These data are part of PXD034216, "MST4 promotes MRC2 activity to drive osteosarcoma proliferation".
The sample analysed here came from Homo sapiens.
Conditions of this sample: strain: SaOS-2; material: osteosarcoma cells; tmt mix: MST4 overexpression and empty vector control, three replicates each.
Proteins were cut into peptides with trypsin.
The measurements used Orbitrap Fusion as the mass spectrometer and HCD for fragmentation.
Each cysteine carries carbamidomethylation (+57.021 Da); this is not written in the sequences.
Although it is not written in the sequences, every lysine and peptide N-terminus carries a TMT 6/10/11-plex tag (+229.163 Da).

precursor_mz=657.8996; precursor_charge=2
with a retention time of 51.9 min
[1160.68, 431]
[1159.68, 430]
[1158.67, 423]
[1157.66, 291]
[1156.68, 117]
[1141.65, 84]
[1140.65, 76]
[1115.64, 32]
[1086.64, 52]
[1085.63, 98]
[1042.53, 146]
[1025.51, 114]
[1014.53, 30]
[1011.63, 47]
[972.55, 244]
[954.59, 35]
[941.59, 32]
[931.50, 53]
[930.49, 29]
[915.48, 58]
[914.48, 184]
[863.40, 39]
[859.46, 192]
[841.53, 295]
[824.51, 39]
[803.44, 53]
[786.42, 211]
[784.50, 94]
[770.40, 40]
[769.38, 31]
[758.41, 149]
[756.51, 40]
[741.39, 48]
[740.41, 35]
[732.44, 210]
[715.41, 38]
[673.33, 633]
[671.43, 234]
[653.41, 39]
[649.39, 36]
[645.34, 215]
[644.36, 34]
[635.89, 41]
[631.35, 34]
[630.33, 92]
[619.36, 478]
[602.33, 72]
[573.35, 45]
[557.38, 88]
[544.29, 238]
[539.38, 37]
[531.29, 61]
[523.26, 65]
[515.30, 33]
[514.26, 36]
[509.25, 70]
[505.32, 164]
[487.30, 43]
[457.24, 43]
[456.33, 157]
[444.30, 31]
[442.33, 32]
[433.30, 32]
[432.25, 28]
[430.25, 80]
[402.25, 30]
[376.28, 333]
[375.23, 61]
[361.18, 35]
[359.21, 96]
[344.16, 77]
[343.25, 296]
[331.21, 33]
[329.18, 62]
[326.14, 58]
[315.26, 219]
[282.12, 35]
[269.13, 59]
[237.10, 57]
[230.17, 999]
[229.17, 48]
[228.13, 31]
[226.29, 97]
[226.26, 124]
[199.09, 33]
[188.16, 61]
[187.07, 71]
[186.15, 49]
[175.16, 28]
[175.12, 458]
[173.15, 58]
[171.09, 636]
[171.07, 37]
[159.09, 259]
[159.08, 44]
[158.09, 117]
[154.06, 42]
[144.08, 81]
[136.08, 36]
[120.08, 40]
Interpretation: LLTNLGLGER - very high, 99%
PTMs: only the fixed ones
Chemical formula: C55[13C]4H104N15[15N]O17
Theoretical neutral mass: 1313.7870 Da
Share of listed intensity explained: 34%
Bond coverage: 9 of 9
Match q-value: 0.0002
Species: Homo sapiens
Peaks accounted for:
| m/z | ion |
|---|---|
| 158.09 | y1-NH3 |
| 175.12 | y1 |
| 228.13 | internal-GLG |
| 230.17 | tag ion |
| 315.26 | a1 |
| 329.18 | internal-LTN |
| 343.25 | b1 |
| 344.16 | y3-NH3 |
| 361.18 | y3 |
| 456.33 | b2 |
| 457.24 | y4-NH3 |
| 514.26 | y5-NH3 |
| 531.29 | y5 |
| 539.38 | b3-H2O |
| 557.38 | b3 |
| 644.36 | y6 |
| 649.39 | parent-NH3++ |
| 653.41 | b4-H2O |
| 671.43 | b4 |
| 740.41 | y7-H2O |
| 741.39 | y7-NH3 |
| 756.51 | a5 |
| 758.41 | y7 |
| 784.50 | b5 |
| 824.51 | b6-NH3 |
| 841.53 | b6 |
| 859.46 | y8 |
| 972.55 | y9 |
| 1011.63 | b8 |